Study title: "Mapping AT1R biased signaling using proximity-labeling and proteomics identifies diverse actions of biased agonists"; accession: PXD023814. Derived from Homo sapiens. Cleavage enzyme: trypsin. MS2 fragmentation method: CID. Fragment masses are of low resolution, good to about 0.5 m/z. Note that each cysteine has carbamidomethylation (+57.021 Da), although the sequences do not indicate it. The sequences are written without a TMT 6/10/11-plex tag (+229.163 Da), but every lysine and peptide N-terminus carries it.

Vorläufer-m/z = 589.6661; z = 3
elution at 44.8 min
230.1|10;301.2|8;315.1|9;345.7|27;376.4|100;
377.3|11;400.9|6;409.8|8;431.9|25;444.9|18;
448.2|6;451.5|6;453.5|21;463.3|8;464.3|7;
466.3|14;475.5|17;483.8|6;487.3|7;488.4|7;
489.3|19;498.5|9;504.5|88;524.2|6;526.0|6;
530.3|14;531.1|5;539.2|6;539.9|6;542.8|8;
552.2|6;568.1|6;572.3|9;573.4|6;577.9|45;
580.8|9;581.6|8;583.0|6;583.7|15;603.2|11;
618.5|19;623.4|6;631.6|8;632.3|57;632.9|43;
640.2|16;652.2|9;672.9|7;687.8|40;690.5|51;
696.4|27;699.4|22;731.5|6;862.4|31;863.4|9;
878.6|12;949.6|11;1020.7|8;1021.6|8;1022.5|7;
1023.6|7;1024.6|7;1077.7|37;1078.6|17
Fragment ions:
  376.4 y1 +K
  504.5 y2 +Q
  690.5 y3 +W
  345.7 y3++
  409.8 y4++ +Q
  453.5 y5++ +S
  699.4 b4
  862.4 b5 +Y
  431.9 b5++
  949.6 b6 +S
  475.5 b6++
  1077.7 b7 +Q
  632.3 b8++ +W
  696.4 b9++ +Q
  487.3 y2-NH3
  526.0 y6-H2O++
  466.3 b6-H2O++
  530.3 b7-H2O++
  623.4 b8-H2O++
  687.8 b9-H2O++
  583.7 prec-H2O+++
  377.3 y1 isotope
  863.4 b5 isotope
  1078.6 b7 isotope
Top hit: NLELYSQWQK
Conf.: confident, 99%
Precursor error: -0.2 ppm | Backbone bonds with an ion: 6 of 9 | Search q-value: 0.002 | Protein match: DmX-like protein 1 (DMXL1, Q9Y485) | Position in protein: 94-103 | Organism: Homo sapiens | Neutral mass: 1765.976 Da